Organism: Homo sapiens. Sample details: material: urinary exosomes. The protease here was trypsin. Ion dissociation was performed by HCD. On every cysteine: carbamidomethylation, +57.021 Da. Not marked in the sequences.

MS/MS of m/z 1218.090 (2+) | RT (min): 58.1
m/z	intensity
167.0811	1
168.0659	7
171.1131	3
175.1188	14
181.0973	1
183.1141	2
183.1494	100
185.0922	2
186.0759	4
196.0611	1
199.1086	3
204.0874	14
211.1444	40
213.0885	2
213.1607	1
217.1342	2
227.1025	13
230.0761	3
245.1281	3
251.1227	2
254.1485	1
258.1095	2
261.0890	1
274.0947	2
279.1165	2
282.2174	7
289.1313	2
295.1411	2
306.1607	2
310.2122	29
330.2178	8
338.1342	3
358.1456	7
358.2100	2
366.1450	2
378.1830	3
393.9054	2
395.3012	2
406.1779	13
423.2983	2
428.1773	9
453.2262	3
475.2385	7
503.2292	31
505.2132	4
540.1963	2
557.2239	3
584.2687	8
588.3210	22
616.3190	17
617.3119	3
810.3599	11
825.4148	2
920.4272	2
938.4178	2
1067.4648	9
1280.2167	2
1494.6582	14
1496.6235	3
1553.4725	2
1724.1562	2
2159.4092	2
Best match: (-17.03)-QFFPIVIIPTNDEQPEMFMR
Conf.: 99%
Chemical formula: C113H167N25O31S2
Bonds covered: 11 of 19
Source protein: FRAS1-related extracellular matrix protein 2 (FREM2, Q5SZK8)
Position in protein: 1177-1196
Protein's organism: Homo sapiens
Order not shown by the fragments: Q1-F3, V6-I8, P9-D12, P15-E16
Assigned peaks: 175.12 y(1) | 289.13 y(2)-NH3 | 306.16 y(2) | 310.21 int. PIV | 358.15 int. PEM | 358.21 int. FPI | 378.18 a(3) | 406.18 b(3) | 423.30 int. PIVI | 428.18 int. PTND | 453.23 y(3) | 503.23 b(4) | 505.21 int. PEMF | 557.22 int. PTNDE | 584.27 y(4) | 588.32 a(5) | 616.32 b(5) | 810.36 y(6) | 920.43 y(7)-H2O | 938.42 y(7) | 1067.46 y(8) | 1494.66 y(12)